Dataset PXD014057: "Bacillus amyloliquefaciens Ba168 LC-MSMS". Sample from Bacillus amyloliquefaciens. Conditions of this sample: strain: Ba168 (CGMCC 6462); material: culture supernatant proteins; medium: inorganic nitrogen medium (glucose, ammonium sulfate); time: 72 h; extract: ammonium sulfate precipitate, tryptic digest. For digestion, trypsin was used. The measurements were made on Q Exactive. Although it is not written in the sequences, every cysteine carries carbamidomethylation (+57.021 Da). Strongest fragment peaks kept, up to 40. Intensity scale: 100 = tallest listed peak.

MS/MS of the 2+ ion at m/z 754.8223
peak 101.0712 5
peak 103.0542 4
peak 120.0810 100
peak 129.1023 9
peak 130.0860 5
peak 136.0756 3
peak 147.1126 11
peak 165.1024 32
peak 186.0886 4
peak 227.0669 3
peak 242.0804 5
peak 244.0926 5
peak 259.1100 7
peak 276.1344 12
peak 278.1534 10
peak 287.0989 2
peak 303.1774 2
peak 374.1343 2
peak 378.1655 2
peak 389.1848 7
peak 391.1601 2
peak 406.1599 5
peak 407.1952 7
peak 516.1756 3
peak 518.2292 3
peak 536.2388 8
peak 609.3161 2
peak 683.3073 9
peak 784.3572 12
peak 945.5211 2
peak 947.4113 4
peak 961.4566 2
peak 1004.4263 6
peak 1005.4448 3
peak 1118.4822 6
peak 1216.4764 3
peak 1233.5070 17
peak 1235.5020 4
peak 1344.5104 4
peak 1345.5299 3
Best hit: FQDNGYTFEEMK (high, 99%)
PTMs: none; Bonds covered: 9 of 11; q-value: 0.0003; From protein: Aspartate-semialdehyde dehydrogenase (asd, A0AAP4DIW5); Position in protein: 210-221; Order not fixed by the main ion series: F1-Q2, N4-G5
Peak annotations: 147.1126 y1; 278.1534 y2; 407.1952 y3; 536.2388 y4; 683.3073 y5; 784.3572 y6; 947.4113 y7; 1118.4822 y9; 1233.5070 y10; 276.1344 b2; 391.1601 b3; 129.1023 y1-H2O; 130.0860 y1-NH3; 389.1848 y3-H2O; 518.2292 y4-H2O; 1216.4764 y10-NH3; 259.1100 b2-NH3; 374.1343 b3-NH3; 1344.5104 b11-H2O; 244.0926 int. QD; 287.0989 int. DNG; 378.1655 int. TFE; 406.1599 int. FEE; 101.0712 immonium Q; 120.0810 immonium F; 136.0756 immonium Y